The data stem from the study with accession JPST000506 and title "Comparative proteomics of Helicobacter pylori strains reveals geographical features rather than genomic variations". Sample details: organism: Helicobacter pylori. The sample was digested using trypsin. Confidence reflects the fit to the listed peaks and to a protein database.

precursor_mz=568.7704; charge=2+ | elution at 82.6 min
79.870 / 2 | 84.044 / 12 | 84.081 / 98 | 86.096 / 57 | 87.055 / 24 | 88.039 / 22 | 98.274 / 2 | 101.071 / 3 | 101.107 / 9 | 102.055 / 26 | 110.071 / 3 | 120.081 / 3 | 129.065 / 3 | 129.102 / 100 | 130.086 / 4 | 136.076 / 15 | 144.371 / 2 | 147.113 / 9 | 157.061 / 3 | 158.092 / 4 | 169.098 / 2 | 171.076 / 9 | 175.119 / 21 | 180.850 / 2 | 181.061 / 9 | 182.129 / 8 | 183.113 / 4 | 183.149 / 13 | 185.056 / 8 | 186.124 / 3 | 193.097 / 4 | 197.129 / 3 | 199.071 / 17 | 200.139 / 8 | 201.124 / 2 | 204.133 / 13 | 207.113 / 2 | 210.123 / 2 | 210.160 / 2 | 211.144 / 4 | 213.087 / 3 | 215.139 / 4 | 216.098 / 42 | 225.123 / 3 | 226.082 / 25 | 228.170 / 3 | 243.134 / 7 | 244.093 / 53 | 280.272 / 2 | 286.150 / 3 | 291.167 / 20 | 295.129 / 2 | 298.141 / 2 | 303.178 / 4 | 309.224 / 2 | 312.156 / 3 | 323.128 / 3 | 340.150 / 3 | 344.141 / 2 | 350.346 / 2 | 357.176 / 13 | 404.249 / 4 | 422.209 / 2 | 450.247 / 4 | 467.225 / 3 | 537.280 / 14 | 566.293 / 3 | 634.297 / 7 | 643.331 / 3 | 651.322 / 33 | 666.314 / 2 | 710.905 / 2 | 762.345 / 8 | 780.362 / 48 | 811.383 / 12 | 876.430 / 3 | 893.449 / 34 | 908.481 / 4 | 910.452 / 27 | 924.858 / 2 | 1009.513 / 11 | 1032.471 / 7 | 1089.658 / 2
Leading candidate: NELENSFQR - 99%
Modified residues: none
Calculated monoisotopic mass: 1135.5258 Da
Backbone bonds with an ion: 7 of 8
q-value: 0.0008
Order not shown by the fragments: N1-E2
Assignments: 84.044: imm. E-H2O, 86.096: imm. L/I, 87.055: a1, 101.071: imm. Q, 102.055: imm. E, 120.081: imm. F, 158.092: y1-NH3, 175.119: y1, 215.139: internal EL-CO, 216.098: a2, 225.123: internal EL-H2O, 226.082: b2-H2O, 243.134: internal EL, 244.093: b2, 286.150: y2-NH3, 303.178: y2, 340.150: b3-NH3, 357.176: b3, 450.247: y3, 537.280: y4, 634.297: y5-NH3, 651.322: y5, 780.362: y6, 876.430: y7-NH3, 893.449: y7